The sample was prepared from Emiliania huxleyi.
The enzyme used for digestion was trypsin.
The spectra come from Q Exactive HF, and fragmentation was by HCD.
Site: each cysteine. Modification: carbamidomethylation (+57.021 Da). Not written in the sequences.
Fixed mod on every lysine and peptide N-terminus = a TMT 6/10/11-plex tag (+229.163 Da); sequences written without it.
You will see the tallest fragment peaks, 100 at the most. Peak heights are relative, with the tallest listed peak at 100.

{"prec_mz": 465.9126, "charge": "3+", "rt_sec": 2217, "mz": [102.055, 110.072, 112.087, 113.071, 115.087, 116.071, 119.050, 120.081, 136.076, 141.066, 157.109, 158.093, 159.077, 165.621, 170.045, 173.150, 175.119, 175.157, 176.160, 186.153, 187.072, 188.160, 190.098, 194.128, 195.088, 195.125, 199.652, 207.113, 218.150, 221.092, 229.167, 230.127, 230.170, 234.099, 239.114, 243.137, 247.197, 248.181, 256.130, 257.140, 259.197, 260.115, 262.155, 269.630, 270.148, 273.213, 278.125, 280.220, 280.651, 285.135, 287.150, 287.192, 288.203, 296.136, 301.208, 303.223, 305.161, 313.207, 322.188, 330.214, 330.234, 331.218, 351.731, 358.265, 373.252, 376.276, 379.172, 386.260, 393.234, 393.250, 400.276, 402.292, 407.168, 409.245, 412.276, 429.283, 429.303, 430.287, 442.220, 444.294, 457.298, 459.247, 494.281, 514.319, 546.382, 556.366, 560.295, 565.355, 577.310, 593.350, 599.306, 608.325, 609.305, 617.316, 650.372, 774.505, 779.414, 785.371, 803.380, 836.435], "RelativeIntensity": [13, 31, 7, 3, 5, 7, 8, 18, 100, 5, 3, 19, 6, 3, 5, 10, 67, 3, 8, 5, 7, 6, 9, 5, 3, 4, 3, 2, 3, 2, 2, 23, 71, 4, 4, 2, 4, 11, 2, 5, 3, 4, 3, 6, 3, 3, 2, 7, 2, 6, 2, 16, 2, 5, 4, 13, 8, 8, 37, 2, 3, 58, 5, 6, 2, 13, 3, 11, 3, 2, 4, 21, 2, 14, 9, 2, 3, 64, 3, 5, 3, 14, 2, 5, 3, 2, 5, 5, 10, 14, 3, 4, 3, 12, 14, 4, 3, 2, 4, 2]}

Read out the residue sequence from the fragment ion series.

Precursor at m/z 465.9126 and 3+, hence neutral mass 1394.716 Da.

We read the y series from the C-terminus, starting from water plus a proton (19.018):
y1 175.119: +156.101 = R
y2 322.188: +147.069 = F
y3 459.247: +137.059 = H
y4 560.295: +101.048 = T
y5 617.316: +57.021 = G
y? 803.380: +186.064 = a gap that may be W, or A + D, or E + G (this step gives no order)
Spacing between the final y ion and MH+: 592.34 = a stretch of undetermined residues

We read the b series from the N-terminus, starting from a proton (1.007):
b1 331.218: +330.211 = T with the terminal +229.16
b2 430.287: +99.069 = V
b3 593.350: +163.063 = Y
b4 650.372: +57.022 = G
b5 779.414: +129.042 = E
b6 836.435: +57.021 = G

Match: TVYGEGTHFR, calculated mass 1394.715 Da.

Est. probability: 99%
What each peak is: E immonium = 102.055, H immonium = 110.072, R-NH3 immonium = 112.087, F immonium = 120.081, Y immonium = 136.076, GT-H2O internal = 141.066, y1-H2O = 157.109, y1-NH3 = 158.093, GT internal = 159.077, y1 = 175.119, GE internal = 187.072, YG internal = 221.092, y3++ = 230.127, tag ion = 230.170, TH internal = 239.114, HF-CO internal = 257.140, GTH-H2O internal = 278.125, y4++ = 280.651, HF internal = 285.135, GTH internal = 296.136, a1 = 303.223, y2-NH3 = 305.161, y2 = 322.188, b1 = 331.218, a2 = 402.292, b2-H2O = 412.276, b2 = 430.287, y3-NH3 = 442.220, y3 = 459.247, y4 = 560.295, a3 = 565.355, b3 = 593.350, y5-H2O = 599.306, y5 = 617.316, b4 = 650.372, b5 = 779.414, y7-H2O = 785.371, y7 = 803.380, b6 = 836.435